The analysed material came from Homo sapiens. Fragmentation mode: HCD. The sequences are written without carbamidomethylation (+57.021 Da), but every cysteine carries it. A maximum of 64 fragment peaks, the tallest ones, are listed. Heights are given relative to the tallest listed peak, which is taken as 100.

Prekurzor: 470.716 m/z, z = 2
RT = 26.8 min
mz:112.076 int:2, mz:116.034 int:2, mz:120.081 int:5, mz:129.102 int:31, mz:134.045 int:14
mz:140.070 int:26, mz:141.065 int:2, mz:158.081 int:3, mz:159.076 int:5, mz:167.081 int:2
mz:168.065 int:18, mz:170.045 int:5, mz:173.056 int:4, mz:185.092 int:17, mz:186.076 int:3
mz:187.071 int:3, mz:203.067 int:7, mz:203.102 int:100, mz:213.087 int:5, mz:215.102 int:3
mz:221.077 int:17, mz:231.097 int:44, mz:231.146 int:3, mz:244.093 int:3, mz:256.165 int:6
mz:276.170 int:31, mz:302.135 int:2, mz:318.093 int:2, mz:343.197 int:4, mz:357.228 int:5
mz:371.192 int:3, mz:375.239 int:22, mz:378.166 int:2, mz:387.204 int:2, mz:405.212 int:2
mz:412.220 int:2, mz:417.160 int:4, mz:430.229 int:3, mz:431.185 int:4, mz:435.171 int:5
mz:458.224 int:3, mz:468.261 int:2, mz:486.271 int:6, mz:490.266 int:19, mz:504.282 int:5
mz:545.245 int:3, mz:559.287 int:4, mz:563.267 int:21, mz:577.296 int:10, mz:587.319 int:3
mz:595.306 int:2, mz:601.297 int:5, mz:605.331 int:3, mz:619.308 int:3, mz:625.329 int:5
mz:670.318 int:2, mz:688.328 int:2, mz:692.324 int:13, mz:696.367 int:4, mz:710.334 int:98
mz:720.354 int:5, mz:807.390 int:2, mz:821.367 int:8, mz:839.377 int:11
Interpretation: TEFKVDSD
Assignment confidence: 0.99
PTMs: none
Calculated mass: 939.4185 Da
Explained intensity: 70%
From protein: Basigin (BSG, P35613)
Species: Homo sapiens
Order not fixed by the main ion series: none
Identified fragments: 116.03 [y1-H2O], 120.08 [imm F], 134.05 [y1], 203.07 [y2-H2O], 203.10 [a2], 213.09 [b2-H2O], 215.10 [int(VD)], 221.08 [y2], 231.10 [b2], 276.17 [int(FK)], 302.14 [int(VDS)], 318.09 [y3-H2O], 343.20 [int(KVD)], 375.24 [int(FKV)], 378.17 [b3], 387.20 [int(EFK-H2O)], 405.21 [int(EFK)], 417.16 [y4-H2O], 430.23 [int(KVDS)], 435.17 [y4], 490.27 [int(FKVD)], 504.28 [int(EFKV)], 563.27 [y5], 587.32 [b5-H2O], 605.33 [b5], 692.32 [y6-H2O], 710.33 [y6], 720.35 [b6], 807.39 [b7], 821.37 [y7-H2O], 839.38 [y7]